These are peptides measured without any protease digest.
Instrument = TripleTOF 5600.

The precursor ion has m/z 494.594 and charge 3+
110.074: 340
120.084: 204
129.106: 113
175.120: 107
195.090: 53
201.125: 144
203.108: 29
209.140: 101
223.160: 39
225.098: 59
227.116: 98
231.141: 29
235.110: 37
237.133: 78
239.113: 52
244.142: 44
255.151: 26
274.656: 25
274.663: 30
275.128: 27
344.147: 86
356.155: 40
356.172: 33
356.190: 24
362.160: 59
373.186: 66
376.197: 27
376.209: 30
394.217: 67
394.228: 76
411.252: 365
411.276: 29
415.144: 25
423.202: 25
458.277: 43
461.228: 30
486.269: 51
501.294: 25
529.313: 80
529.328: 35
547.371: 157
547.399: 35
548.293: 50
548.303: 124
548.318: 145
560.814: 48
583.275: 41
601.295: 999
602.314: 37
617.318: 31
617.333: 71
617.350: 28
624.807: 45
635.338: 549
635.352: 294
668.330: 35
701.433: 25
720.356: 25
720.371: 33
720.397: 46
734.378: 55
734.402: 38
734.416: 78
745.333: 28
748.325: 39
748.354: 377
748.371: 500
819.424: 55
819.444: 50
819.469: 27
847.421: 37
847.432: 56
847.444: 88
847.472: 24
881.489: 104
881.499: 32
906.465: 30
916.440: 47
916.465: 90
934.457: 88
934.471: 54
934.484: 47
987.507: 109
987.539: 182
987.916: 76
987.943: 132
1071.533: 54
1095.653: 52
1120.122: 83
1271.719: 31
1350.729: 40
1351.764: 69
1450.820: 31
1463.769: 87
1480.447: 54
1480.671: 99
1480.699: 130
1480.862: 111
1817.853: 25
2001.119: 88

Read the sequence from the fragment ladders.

With a charge of 3+, the precursor at m/z 494.594 amounts to 1480.760 Da as a neutral molecule.

The y series goes from the C-terminus, and its starting value is water plus a proton (19.018):
y1 175.120: +156.102 = R
y3 411.252: +236.132 = maybe H + V; order not shown
y4 548.303: +137.051 = H
y5 635.338: +87.035 = S
y6 734.402: +99.064 = V
y7 881.489: +147.087 = F
From the end of the y ladder to the whole peptide (MH+): 600.28 = a gap, left open

Reading the b ions from the N-terminus, with a proton (1.007) as the start:
b2 244.142: +243.135 = maybe D + K, or R + S; order not shown
b3 373.186: +129.044 = E
b4 486.269: +113.083 = L/I
b5 601.295: +115.026 = D
b6 748.354: +147.059 = F
b7 847.432: +99.078 = V
b8 934.457: +87.025 = S
b9 1071.533: +137.076 = H
Subtract the last b ion from the whole peptide (MH+, less water): 392.22 = a gap, left open

What the steps support is [243.135 Da]ELDFVSH[236.132 Da]R; they leave the rest open. Mass does not tell L from I, so L stands for either.

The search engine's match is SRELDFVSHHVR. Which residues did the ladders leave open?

243.135 Da is SR, whose residues add up to 243.133.
236.132 Da is HV, whose residues add up to 236.127.
The whole peptide comes to 1480.754 Da, against 1480.760 measured.

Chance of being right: 99%
Annotation:
ion	m/z
immonium H	110.074
y1	175.120
int. HV-CO	209.140
int. SH	225.098
b2-NH3	227.116
int. HV	237.133
b2	244.142
y4++	274.656
int. HH	275.128
int. SHH-H2O	344.147
b3-NH3	356.155
int. SHH	362.160
b3	373.186
y3-NH3	394.217
y3	411.252
int. VSHH	461.228
b4	486.269
y4	548.303
b5-H2O	583.275
b5	601.295
y5-H2O	617.333
y5	635.338
a6	720.371
y6	734.402
b6	748.354
b7	847.432
y7	881.489
a8	906.465
b8-H2O	916.440
b8	934.457
b9	1071.533